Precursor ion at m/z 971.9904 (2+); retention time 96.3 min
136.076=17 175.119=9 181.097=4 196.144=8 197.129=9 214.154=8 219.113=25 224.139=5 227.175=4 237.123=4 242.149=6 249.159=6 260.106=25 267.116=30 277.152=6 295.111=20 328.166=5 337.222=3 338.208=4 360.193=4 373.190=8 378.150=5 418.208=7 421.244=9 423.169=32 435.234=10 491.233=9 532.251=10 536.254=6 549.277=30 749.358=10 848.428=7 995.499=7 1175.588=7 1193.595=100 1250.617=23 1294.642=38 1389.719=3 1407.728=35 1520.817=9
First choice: YMQILTPTFVAENPYR - very strong, 99%
Elemental formula: C90H135N21O25S; Monoisotopic mass: 1941.9659 Da; Mass error: +0.2 ppm; Cleavages seen: 11 of 15; From protein: Formyltetrahydrofolate deformylase (purU, A0A0B6AW97); Observed mass: 1941.966 Da; Residues the ladder does not order: Y1-M2, P7-T8, A11-E12, P14-Y15
Fragment matches:
  136.08 Imm-Y
  175.12 y1
  214.15 int QI-CO
  227.18 int IL
  242.15 int QI
  260.11 int MQ
  267.12 a2
  295.11 b2
  373.19 int MQI
  418.21 y3-NH3
  423.17 b3
  435.23 y3
  532.25 y4-NH3
  536.25 b4
  549.28 y4
  749.36 y6
  848.43 y7
  995.50 y8
  1175.59 y10-H2O
  1193.60 y10
  1294.64 y11
  1389.72 y12-H2O
  1407.73 y12
  1520.82 y13

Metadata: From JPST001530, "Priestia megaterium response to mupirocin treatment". Organism: Priestia megaterium NBRC 15308 = ATCC 14581. Sample conditions: strain: NBRC 15308 (ATCC 14581). Digestion enzyme: trypsin. Acquisition instrument: Q Exactive.